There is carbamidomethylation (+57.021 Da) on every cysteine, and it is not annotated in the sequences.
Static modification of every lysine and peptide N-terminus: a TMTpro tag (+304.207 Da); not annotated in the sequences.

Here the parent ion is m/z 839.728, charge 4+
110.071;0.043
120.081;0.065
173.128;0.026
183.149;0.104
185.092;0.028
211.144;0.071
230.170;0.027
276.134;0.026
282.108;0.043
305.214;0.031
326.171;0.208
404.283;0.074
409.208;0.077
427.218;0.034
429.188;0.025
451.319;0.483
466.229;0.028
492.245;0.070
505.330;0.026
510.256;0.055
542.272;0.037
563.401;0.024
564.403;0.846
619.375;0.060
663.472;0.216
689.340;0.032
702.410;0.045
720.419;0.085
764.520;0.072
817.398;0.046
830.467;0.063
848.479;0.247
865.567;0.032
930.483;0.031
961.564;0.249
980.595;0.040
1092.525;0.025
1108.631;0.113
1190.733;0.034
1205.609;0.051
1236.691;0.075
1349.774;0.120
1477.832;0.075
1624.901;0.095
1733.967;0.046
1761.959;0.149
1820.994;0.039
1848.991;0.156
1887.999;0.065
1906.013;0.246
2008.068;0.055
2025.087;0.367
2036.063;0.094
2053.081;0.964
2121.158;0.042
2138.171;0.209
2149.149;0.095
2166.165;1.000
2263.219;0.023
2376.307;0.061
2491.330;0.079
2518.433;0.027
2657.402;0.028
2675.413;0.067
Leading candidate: VTNTQIFQLQFHSGFIPLDTTVLK
Estimated confidence: 99%
Modified residues: only the fixed ones
Chemical formula: C144[13C]14H249N33[15N]4O42
Backbone bonds with an ion: 23 of 23
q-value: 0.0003
Protein: Auxilin (Dnajc6, A0A8I6AMT9)
Position in protein: 370-393
Residues the ladder does not order: none
Explained peaks: 451.319: y1+, 564.403: y2+, 663.472: y3+, 764.520: y4+, 865.567: y5+, 980.595: y6+, 1190.733: y8+, 404.283: b1+, 505.330: b2+, 619.375: b3+, 720.419: b4+, 848.479: b5+, 961.564: b6+, 1108.631: b7+, 1236.691: b8+, 1349.774: b9+, 1477.832: b10+, 1624.901: b11+, 1761.959: b12+, 1848.991: b13+, 1906.013: b14+, 2053.081: b15+, 2166.165: b16+, 2263.219: b17+, 2376.307: b18+, 2491.330: b19+, 702.410: b4-H2O+, 830.467: b5-H2O+, 1887.999: b14-H2O+, 2036.063: b15-NH3+, 2149.149: b16-NH3+, 2675.413: b21-H2O+, 1733.967: a12+, 1820.994: a13+, 2025.087: a15+, 2138.171: a16+, 183.149: internal IP-CO, 211.144: internal IP, 276.134: internal FQ, 326.171: internal PLD, 427.218: internal PLDT, 429.188: internal FHSG, 110.071: imm. H, 120.081: imm. F, 305.214: tag ion

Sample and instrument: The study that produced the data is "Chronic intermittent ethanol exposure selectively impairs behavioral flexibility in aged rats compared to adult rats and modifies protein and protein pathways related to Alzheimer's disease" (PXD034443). Taxon: Rattus norvegicus. Sample conditions: material: hippocampus; time: young adult (8 weeks old at start); tmt mix: ethanol gavage and water gavage rats; fraction: 19. Digestion enzyme: trypsin. The measurements were made on Q Exactive HF.